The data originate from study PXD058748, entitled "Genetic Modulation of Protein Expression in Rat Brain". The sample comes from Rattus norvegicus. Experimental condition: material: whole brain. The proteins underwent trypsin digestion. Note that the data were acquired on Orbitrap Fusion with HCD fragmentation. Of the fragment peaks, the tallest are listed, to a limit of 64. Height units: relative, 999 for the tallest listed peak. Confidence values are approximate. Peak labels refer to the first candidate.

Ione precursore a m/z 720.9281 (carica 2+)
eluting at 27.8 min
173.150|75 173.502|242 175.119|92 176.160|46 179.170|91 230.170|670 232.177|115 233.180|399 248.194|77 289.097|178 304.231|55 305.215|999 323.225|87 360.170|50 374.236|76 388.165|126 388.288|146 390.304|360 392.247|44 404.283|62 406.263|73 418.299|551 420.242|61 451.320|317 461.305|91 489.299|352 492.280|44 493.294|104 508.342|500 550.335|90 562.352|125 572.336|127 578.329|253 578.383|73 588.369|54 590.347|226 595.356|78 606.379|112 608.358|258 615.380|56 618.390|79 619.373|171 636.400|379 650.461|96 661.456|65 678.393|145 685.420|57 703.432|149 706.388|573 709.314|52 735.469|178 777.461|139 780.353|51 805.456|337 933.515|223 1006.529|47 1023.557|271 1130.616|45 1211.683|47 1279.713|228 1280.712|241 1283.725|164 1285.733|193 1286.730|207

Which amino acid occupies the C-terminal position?
Lysine, K.

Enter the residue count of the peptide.
7 residues.

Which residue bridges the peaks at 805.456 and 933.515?
Observed 128.059, residue mass 128.059, matched to glutamine (Q).

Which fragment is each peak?
- 451.32: y1 +K(tmtpro)
- 508.34: y2 +G
- 636.40: y3 +Q
- 735.47: y4 +V
- 1023.56: y6 +C(cam)Q
- 418.30: b1 +(tmtpro)-I
- 578.33: b2 +C(cam)
- 706.39: b3 +Q
- 805.46: b4 +V
- 933.52: b5 +Q
- 618.39: y3-H2O
- 619.37: y3-NH3
- 1006.53: y6-NH3
- 390.30: a1
- 550.34: a2
- 678.39: a3
- 777.46: a4
- 388.17: internal C(cam)QV
- 305.22: cleaved tag

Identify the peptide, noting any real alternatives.
#1 (tmtpro)-IC(cam)QVQGK(tmtpro) (prob. 0.99)

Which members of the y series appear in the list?
y1, y2, y3, y4 and y6.